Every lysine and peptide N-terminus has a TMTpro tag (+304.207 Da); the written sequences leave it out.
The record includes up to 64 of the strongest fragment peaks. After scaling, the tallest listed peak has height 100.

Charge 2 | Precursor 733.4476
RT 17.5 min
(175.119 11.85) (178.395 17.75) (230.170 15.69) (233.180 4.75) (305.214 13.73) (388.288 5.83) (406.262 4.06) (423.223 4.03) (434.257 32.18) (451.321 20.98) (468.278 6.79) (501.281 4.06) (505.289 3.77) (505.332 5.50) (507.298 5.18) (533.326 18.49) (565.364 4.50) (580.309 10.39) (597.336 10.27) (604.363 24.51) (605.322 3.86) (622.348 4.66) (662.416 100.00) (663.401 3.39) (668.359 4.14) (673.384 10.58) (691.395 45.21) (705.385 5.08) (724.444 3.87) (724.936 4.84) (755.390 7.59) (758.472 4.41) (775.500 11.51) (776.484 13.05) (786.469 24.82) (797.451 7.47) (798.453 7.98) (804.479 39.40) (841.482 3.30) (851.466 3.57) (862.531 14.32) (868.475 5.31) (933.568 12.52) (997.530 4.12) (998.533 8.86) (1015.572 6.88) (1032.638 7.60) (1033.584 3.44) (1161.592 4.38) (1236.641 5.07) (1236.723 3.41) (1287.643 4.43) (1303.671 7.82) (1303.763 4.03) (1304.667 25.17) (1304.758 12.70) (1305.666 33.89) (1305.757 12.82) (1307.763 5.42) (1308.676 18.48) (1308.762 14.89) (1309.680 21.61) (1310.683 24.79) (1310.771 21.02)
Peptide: EVASLPNK [very strong, 99%]
From protein: Fatty acid synthase subunit alpha (FAS2, P19097)
Protein positions: 612-619
Species: Saccharomyces cerevisiae
Neutral mass: 1464.881 Da
Interpreted peaks: 662.416 y3; 691.395 b4; 804.479 b5; 434.257 b1; 786.469 b5-H2O; 604.363 b3; 451.321 y1; 533.326 b2; 862.531 y5; 305.214 whole tag; 776.484 a5; 933.568 y6; 775.500 y4; 673.384 b4-H2O; 1032.638 y7; 1015.572 b7; 505.332 a2; 724.936 precursor-NH3²⁺; 565.364 y2; 758.472 y4-NH3; 406.262 a1; 724.444 precursor-H2O²⁺; 663.401 a4
Looks chimeric with: YAESLPPVER, 2+, precursor 732.91. Ions: 175.119 y1; 597.336 y5; 668.359 b3; 755.390 b4; 797.451 y7; 868.475 b5; 997.530 y9

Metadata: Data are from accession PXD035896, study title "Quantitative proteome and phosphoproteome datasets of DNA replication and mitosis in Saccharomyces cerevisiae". The origin of the sample is Saccharomyces cerevisiae. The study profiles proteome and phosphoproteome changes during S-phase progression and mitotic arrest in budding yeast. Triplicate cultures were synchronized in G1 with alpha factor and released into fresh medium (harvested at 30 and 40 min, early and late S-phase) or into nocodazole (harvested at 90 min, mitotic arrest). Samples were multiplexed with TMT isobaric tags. Recorded for this sample: strain: W303; material: cells; genotype: wild type; medium: YEPD (yeast extract, peptone, glucose); method: TMT isobaric labelling. Digest: trypsin. Frag. method: HCD.